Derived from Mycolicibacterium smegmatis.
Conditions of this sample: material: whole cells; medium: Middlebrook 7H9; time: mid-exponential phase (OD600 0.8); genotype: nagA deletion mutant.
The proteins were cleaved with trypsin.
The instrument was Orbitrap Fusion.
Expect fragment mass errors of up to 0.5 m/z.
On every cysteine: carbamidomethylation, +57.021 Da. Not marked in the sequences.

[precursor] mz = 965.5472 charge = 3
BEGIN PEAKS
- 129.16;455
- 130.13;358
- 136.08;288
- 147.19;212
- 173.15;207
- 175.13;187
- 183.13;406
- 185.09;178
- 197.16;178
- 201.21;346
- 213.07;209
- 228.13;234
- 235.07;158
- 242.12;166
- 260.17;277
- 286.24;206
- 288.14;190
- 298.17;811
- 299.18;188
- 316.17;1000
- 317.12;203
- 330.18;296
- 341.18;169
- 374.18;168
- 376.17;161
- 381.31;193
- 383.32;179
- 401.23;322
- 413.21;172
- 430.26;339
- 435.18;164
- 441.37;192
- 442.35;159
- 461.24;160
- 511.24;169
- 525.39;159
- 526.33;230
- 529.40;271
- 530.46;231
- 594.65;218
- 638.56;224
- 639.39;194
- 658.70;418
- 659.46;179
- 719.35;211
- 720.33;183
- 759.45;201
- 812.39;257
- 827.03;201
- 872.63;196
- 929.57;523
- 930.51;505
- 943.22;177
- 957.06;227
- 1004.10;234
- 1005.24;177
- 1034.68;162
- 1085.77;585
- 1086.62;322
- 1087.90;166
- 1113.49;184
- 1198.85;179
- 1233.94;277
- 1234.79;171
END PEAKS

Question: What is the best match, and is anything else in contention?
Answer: VTDLPLSVKPNNLASM[Oxidation]LGVGLTEVGLLK [99%]

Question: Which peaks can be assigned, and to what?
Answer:
  316.17 b3
  298.17 b3-H2O
  1085.77 y11
  929.57 y9
  129.16 y1-H2O
  658.70 y6
  183.13 b2-H2O
  201.21 b2
  430.26 y4
  1086.62 y11 iso1
  260.17 y2
  1233.94 y24^2+
  529.40 y5
  526.33 b5
  147.19 y1
  173.15 a2
  759.45 y7
  872.63 y8
  288.14 a3
  1198.85 y12
  413.21 y4-NH3 or b8^2+
  242.12 y2-H2O

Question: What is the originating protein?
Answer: Probable malate:quinone oxidoreductase (mqo, A0QVL2), residues 336 to 363.